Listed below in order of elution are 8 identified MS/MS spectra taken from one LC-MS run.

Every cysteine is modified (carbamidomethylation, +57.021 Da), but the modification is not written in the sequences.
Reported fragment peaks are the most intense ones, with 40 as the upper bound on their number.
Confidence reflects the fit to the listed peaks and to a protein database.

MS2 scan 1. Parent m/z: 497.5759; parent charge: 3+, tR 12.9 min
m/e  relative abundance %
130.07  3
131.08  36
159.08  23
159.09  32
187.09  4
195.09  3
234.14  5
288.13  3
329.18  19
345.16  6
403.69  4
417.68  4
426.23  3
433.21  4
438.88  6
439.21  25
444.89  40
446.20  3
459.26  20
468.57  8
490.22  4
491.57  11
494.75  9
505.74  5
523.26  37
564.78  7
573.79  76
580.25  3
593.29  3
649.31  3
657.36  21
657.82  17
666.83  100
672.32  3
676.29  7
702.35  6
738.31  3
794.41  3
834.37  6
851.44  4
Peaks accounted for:
234.14,y2
459.26,y4
657.36,y6
329.18,y6 2+
794.41,y7
851.44,y8
426.23,y8 2+
494.75,y9 2+
523.26,y10 2+
573.79,y11 2+
666.83,y12 2+
444.89,y12 3+
702.35,y13 2+
468.57,y13 3+
159.08,b2
345.16,b3
446.20,b4
834.37,b8
417.68,b8 2+
564.78,y11-H2O 2+
657.82,y12-H2O 2+
131.08,a2
491.57,prec-H2O 3+
195.09,internal-GH
288.13,internal-WT
159.09,immonium W
Possible peptides:
1) SAWTGHGHPTPQSK (confident, 99%)
Molecular formula: C65H95N21O20
Bonds covered: 10 of 13
Observed mass: 1489.706 Da
Residues the ladder does not order: P9-T10, P11-Q12, S13-K14

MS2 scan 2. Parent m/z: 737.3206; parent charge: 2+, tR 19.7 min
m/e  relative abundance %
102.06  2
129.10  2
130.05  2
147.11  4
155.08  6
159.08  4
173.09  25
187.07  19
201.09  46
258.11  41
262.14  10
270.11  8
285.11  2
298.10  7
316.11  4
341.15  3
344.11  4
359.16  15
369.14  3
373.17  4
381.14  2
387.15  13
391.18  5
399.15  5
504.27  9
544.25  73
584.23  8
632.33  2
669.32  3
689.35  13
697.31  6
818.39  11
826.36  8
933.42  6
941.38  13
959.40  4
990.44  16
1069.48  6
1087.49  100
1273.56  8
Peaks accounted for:
147.11,y1
262.14,y2
391.18,y3
504.27,y4
632.33,y5
689.35,y6
818.39,y7
933.42,y8
990.44,y9
1087.49,y10
544.25,y10 2+
1273.56,y12
201.09,b2
258.11,b3
387.15,b4
129.10,y1-H2O
373.17,y3-H2O
1069.48,y10-H2O
369.14,b4-H2O
173.09,a2
359.16,a4
155.08,internal-PG
159.08,internal-EG-CO
187.07,internal-EG
270.11,internal-PGD
298.10,internal-EGE-H2O
316.11,internal-EGE
341.15,internal-GEPG
399.15,internal-EPGD
584.23,internal-PGDEGQ
102.06,immonium E
Possible peptides:
1) AEGEPGDEGQLEDK (confident, 99%)
Molecular formula: C59H92N16O28
Bonds covered: 12 of 13
Observed mass: 1472.627 Da
Residues the ladder does not order: A1-E2

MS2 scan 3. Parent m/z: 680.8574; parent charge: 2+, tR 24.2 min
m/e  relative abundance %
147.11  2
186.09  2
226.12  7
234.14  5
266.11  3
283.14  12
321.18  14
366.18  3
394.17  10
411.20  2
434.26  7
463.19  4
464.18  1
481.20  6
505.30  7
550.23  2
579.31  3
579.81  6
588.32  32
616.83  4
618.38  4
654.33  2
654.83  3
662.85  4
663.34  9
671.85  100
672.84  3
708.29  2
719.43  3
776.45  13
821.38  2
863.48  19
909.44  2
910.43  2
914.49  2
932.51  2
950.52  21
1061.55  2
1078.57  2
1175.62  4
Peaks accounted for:
147.11,y1
234.14,y2
321.18,y3
434.26,y4
505.30,y5
618.38,y6
719.43,y7
776.45,y8
863.48,y9
950.52,y10
1078.57,y11
1175.62,y12
588.32,y12 2+
616.83,y13 2+
186.09,b2
283.14,b3
411.20,b4
932.51,y10-H2O
1061.55,y11-NH3
579.31,y12-H2O 2+
579.81,y12-NH3 2+
266.11,b3-NH3
394.17,b4-NH3
481.20,b5-NH3
909.44,b10-H2O
910.43,b10-NH3
671.85,prec-H2O 2+
226.12,internal-PQ
Possible peptides:
1) QGPQSSGTLALSSK (confident, 99%)
Molecular formula: C56H97N17O22
Bonds covered: 13 of 13
Observed mass: 1359.700 Da
Residues the ladder does not order: none

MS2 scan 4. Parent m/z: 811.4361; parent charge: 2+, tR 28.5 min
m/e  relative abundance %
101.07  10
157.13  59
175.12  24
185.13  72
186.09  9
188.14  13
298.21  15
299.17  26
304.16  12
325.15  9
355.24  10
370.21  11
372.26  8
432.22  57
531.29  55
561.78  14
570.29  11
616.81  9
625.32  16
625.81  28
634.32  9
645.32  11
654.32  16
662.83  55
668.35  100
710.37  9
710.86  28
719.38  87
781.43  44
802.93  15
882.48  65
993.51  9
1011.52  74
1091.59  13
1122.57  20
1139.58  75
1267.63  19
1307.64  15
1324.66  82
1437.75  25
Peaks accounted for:
175.12,y1
304.16,y2
432.22,y3
531.29,y4
668.35,y5
781.43,y6
882.48,y7
1011.52,y8
1139.58,y9
570.29,y9 2+
1267.63,y10
634.32,y10 2+
1324.66,y11
662.83,y11 2+
1437.75,y12
719.38,y12 2+
185.13,b2
298.21,b3
355.24,b4
1091.59,b10
993.51,y8-H2O
561.78,y9-NH3 2+
625.32,y10-H2O 2+
625.81,y10-NH3 2+
1307.64,y11-NH3
654.32,y11-NH3 2+
710.37,y12-H2O 2+
710.86,y12-NH3 2+
157.13,a2
802.93,prec-NH3 2+
186.09,internal-GQ
299.17,internal-LGQ
101.07,immonium Q
Possible peptides:
1) AILGQQETLHVQER (confident, 99%)
Molecular formula: C69H116N22O23
Bonds covered: 12 of 13
Observed mass: 1620.858 Da
Residues the ladder does not order: A1-I2

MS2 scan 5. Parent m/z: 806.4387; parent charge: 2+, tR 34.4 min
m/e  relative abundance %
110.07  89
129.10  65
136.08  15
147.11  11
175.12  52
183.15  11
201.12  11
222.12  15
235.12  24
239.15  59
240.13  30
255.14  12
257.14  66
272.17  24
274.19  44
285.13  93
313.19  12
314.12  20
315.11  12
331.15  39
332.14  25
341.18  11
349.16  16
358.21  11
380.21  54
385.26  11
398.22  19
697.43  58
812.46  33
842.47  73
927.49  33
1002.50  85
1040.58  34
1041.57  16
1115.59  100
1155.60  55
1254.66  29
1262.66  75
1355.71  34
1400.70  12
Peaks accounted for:
175.12,y1
272.17,y2
385.26,y3
697.43,y6
812.46,y7
927.49,y8
1040.58,y9
1155.60,y10
1254.66,y11
1355.71,y12
358.21,b3
255.14,y2-NH3
398.22,y7-NH3 2+
239.15,b2-H2O
240.13,b2-NH3
341.18,b3-NH3
313.19,internal-AQI
Possible peptides:
1) QKTVDIDDAQILPR (confident, 99%)
Molecular formula: C69H118N20O24
Bonds covered: 10 of 13
Observed mass: 1610.863 Da
Residues the ladder does not order: Q1-K2, A9-I11

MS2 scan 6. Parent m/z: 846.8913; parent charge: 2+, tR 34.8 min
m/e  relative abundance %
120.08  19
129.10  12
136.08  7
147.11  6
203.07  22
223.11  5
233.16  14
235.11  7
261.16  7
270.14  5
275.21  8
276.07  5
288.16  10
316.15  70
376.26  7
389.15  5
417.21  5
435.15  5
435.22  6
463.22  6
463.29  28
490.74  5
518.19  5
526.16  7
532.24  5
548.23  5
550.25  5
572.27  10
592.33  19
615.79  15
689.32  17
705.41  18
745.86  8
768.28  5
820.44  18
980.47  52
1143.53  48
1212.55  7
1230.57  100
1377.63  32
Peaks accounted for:
147.11,y1
275.21,y2
376.26,y3
463.29,y4
592.33,y5
705.41,y6
820.44,y7
980.47,y8
490.74,y8 2+
1143.53,y9
572.27,y9 2+
1230.57,y10
615.79,y10 2+
1377.63,y11
689.32,y11 2+
745.86,y12 2+
203.07,b2
316.15,b3
463.22,b4
550.25,b5
129.10,y1-H2O
1212.55,y10-H2O
532.24,b5-H2O
288.16,a3
435.22,a4
233.16,internal-LF-CO
235.11,internal-FS
261.16,internal-LF
276.07,internal-CD
389.15,internal-CDI
518.19,internal-CDIE
526.16,internal-SYCD
120.08,immonium F
136.08,immonium Y
Possible peptides:
1) SDLFSYCDIESTKK (confident, 99%)
Molecular formula: C73H113N17O27S
Bonds covered: 12 of 13
Observed mass: 1691.768 Da
Residues the ladder does not order: S1-D2

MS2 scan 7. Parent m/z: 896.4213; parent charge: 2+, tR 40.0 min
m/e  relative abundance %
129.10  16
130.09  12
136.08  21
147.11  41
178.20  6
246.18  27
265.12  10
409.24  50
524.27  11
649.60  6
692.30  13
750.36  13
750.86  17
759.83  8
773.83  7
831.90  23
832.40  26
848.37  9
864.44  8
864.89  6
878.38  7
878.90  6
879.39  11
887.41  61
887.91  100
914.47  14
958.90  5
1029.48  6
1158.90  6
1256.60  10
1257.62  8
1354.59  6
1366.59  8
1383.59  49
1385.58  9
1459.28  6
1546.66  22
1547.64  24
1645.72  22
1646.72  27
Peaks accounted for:
147.11,y1
246.18,y2
409.24,y3
524.27,y4
914.47,y7
750.36,y12 2+
831.90,y13 2+
878.38,b7
1383.59,b11
692.30,b11 2+
1546.66,b12
773.83,b12 2+
1645.72,b13
129.10,y1-H2O
130.09,y1-NH3
265.12,a2
887.41,prec-H2O 2+
887.91,prec-NH3 2+
136.08,immonium Y
750.86,y12 2+ iso1
832.40,y13 2+ iso1
1646.72,b13 iso1
Possible peptides:
1) EYGWNLDRAYDYVK (confident, 99%)
Molecular formula: C83H114N20O25
Bonds covered: 7 of 13
Observed mass: 1790.828 Da
Residues the ladder does not order: G3-D7, R8-Y10

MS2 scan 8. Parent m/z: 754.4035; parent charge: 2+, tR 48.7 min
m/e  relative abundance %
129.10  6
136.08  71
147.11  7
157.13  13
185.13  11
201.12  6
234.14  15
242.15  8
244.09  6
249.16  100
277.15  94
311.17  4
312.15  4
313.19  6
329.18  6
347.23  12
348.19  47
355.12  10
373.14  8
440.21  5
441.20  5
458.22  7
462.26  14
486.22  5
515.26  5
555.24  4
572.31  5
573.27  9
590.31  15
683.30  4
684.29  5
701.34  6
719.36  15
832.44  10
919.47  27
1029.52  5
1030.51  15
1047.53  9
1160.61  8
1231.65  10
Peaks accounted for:
147.11,y1
234.14,y2
347.23,y3
462.26,y4
590.31,y5
719.36,y6
832.44,y7
919.47,y8
1047.53,y9
1160.61,y10
1231.65,y11
277.15,b2
348.19,b3
129.10,y1-H2O
1030.51,y9-NH3
515.26,y9-H2O 2+
572.31,b5-NH3
1029.52,b9-NH3
249.16,a2
157.13,internal-LA-CO
185.13,internal-LA
201.12,internal-SL
242.15,internal-LQ
244.09,internal-QD
311.17,internal-LQS-H2O
313.19,internal-ALQ
329.18,internal-LQS
355.12,internal-EQD-H2O
373.14,internal-EQD
458.22,internal-QSLE
486.22,internal-LEQD
136.08,immonium Y
Possible peptides:
1) YLALQSLEQDLSK (confident, 99%)
Molecular formula: C67H110N16O23
Bonds covered: 11 of 12
Observed mass: 1506.792 Da
Residues the ladder does not order: Y1-L2

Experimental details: Experimental condition: run type: standard. Peptide fragmentation: HCD. Source: synthetic peptides.